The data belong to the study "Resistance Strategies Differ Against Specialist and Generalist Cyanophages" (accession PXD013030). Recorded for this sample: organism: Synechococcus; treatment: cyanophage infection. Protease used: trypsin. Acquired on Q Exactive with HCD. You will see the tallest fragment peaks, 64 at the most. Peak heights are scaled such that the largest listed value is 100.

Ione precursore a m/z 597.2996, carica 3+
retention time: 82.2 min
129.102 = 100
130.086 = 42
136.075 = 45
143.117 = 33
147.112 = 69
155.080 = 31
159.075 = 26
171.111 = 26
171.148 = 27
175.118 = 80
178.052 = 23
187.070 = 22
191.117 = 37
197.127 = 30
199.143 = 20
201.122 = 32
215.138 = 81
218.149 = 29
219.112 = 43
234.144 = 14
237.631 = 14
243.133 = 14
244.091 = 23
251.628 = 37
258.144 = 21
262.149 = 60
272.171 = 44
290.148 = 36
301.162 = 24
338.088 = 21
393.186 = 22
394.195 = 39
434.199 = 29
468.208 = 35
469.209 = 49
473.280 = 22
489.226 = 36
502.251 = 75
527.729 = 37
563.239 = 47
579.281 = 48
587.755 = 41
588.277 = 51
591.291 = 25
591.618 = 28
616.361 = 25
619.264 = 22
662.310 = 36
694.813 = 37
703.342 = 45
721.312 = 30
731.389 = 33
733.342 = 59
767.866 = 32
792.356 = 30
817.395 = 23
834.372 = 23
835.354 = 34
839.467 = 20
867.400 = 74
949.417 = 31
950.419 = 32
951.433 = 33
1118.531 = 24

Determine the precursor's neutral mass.
Neutral mass = 3 × (m/z − 1.00728) = 1788.877 Da.

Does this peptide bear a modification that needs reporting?
No reportable modification.

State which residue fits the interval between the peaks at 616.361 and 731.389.
A gap of 115.028 fits aspartate (D), residue mass 115.027.

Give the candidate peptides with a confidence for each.
HVQHVADGNTDVDAIAK (99%)

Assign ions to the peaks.
129.102 [y1-H2O], 502.251 [b4], 147.112 [y1], 130.086 [y1-NH3], 587.755 [b11^2], 394.195 [b7^2], 251.628 [b4^2], 694.813 [b13^2], 731.389 [y7], 201.122 [y2-NH3], 721.312 [b14-H2O^2], 218.149 [y2], 591.618 [prec-NH3^3], 591.291 [prec-H2O^3], 616.361 [y6], 1118.531 [y11], 301.162 [b5^2], 244.091 [internal ADG]

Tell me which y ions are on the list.
y1, y2, y6, y7 and y11.

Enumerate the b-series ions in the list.
b4, b5, b7, b11 and b13.

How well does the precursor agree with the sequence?
By calculation the m/z is 597.2991, which means an error of +0.8 ppm.